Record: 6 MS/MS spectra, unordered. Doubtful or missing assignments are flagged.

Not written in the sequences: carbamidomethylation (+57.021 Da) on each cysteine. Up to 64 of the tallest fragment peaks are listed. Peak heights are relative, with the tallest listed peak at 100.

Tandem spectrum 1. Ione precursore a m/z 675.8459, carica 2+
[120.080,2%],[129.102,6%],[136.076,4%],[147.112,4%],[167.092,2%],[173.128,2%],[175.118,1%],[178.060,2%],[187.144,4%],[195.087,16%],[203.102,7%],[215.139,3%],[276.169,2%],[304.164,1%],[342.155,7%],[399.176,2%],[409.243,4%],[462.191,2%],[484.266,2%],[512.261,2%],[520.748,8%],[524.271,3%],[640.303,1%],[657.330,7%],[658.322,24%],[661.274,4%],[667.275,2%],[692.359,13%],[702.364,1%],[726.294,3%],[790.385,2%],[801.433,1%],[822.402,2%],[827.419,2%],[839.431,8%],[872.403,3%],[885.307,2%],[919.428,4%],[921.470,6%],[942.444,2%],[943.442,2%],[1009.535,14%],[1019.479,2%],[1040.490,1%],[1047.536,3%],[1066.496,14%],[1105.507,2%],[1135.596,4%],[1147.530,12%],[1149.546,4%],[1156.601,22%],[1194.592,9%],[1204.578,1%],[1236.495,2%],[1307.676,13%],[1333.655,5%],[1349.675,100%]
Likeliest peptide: GHFGLFPAN(deam)YVK
Match confidence: very high, 99%
Mods: deamidation on N9 | Theoretical neutral mass: 1349.6768 Da | Organism: Mus musculus
Assigned peaks: immonium F (120.080), y1-18 (129.102), immonium Y (136.076), y1 (147.112), a2 (167.092), b2 (195.087), b3 (342.155), b4 (399.176), y3 (409.243), a5 (484.266), b5 (512.261), y4 (524.271), y6 (692.359), y7-17 (822.402), b8 (827.419), y7 (839.431), b9 (942.444), b9 iso1 (943.442), y9 (1009.535), b10 (1105.507), y10 (1156.601), b11 (1204.578)

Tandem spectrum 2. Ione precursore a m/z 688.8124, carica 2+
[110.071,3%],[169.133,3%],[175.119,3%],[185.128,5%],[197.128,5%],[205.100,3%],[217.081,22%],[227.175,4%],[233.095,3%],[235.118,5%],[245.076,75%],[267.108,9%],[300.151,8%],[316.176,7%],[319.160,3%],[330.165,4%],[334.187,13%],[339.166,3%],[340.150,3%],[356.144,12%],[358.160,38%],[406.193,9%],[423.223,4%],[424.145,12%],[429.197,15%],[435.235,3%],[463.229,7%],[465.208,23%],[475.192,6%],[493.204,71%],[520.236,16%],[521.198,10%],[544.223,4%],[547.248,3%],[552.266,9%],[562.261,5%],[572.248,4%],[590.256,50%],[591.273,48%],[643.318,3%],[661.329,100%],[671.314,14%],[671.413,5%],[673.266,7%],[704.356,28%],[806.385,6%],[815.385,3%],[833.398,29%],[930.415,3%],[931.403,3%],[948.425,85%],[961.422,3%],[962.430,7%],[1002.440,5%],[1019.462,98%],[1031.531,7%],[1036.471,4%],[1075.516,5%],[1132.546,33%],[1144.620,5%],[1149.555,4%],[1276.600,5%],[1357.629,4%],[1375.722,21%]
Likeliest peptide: DELADEIANSS(fo)GK
Match confidence: high, 85%
Mods: formylation on S11 | Theoretical neutral mass: 1375.6103 Da | Organism: Mus musculus
Assigned peaks: int. LA (185.128), a2 (217.081), b2 (245.076), y3 (319.160), a3 (330.165), b3-18 (340.150), b3 (358.160), y4 (406.193), b4 (429.197), y5 (520.236), b5 (544.223), y6 (591.273), b6 (673.266), y7 (704.356), y8-18 (815.385), y8 (833.398), y9-18 (930.415), y9-17 (931.403), y9 (948.425), y10-17 (1002.440), y10 (1019.462), y11 (1132.546)

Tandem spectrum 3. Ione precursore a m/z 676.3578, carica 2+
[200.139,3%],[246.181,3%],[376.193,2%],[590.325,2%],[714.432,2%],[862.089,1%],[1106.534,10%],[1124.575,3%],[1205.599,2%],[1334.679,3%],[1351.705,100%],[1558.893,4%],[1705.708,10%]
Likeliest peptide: NLDLDSIIAEVK, carrying a sodium ion in place of a proton (+21.982 Da) at an undetermined site
Match confidence: low, 40%
Assigned peaks: a2 (200.139), y2 (246.181), b10 (1106.534), y10 (1124.575), b11 (1205.599), prec (1351.705)

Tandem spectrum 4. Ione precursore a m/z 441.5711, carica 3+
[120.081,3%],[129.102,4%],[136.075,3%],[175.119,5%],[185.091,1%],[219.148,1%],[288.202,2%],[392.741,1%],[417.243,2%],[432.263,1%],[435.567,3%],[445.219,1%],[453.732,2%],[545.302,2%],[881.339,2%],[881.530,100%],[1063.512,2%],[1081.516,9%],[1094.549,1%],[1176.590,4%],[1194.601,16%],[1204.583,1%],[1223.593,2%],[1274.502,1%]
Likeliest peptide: KLVIIEGDLER with a calcium ion in place of two protons (+37.947 Da) (unlocalised)
Match confidence: low, 40%
Assigned peaks: y1 (175.119), y3 (417.243), prec-18^3 (435.567), b8-17^2 (445.219), b8^2 (453.732), y9-18 (1063.512), y9 (1081.516), y10-18 (1176.590), y10 (1194.601)

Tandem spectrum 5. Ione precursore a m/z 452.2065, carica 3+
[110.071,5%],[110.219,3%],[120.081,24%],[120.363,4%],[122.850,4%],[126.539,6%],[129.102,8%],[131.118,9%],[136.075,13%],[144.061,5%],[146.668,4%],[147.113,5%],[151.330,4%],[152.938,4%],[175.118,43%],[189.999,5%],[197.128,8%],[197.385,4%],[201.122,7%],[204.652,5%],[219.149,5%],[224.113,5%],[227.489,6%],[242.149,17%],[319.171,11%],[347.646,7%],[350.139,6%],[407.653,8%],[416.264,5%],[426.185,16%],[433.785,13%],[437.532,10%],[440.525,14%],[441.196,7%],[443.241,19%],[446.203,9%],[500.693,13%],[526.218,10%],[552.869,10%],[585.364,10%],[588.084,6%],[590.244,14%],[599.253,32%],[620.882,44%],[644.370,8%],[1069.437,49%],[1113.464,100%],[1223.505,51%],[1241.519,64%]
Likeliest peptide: LQIWDTAGQER, carrying a calcium ion in place of two protons (+37.947 Da) at an undetermined site
Match confidence: moderate, 75%
Assigned peaks: y1 (175.118), b2 (242.149), y6^2 (350.139), y7^2 (407.653), prec-18^3 (446.203), y8^2 (500.693), y9 (1113.464), y10-18 (1223.505), y10 (1241.519)

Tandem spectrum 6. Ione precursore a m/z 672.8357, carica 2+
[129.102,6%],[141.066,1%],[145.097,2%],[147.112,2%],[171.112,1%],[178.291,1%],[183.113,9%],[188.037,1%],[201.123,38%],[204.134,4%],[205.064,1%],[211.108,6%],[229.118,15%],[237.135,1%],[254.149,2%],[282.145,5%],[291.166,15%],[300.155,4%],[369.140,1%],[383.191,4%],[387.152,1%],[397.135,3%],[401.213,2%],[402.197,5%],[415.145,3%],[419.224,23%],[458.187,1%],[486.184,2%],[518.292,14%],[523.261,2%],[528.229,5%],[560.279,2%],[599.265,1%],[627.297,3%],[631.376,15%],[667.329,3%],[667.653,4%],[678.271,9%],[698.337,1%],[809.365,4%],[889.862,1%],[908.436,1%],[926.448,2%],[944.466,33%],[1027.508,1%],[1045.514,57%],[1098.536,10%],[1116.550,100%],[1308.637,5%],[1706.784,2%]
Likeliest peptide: EVATN(-nh3)SELVQSGK
Match confidence: moderate, 70%
Assigned peaks: y1-18 (129.102), y1 (147.112), int. VA (171.112), a2 (201.123), y2 (204.134), b2-18 (211.108), b2 (229.118), b3-18 (282.145), y3 (291.166), b3 (300.155), b4-18 (383.191), y4-18 (401.213), y4-17 (402.197), int. TN(-nh3)SE (415.145), y4 (419.224), y5 (518.292), y10^2 (523.261), y6 (631.376), b8-18 (809.365), b9-18 (908.436), b9 (926.448), y9 (944.466), y10-18 (1027.508), y10 (1045.514), y11-18 (1098.536), y11 (1116.550)

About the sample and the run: The sample comes from Mus musculus. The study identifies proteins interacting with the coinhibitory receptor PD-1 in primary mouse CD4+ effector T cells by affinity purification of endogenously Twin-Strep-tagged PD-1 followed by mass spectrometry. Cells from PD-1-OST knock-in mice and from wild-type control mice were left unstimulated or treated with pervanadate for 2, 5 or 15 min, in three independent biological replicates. For digestion, trypsin was used. Run on Orbitrap Fusion Lumos. Fragments with a clear isotope pattern were recalculated as singly charged ions.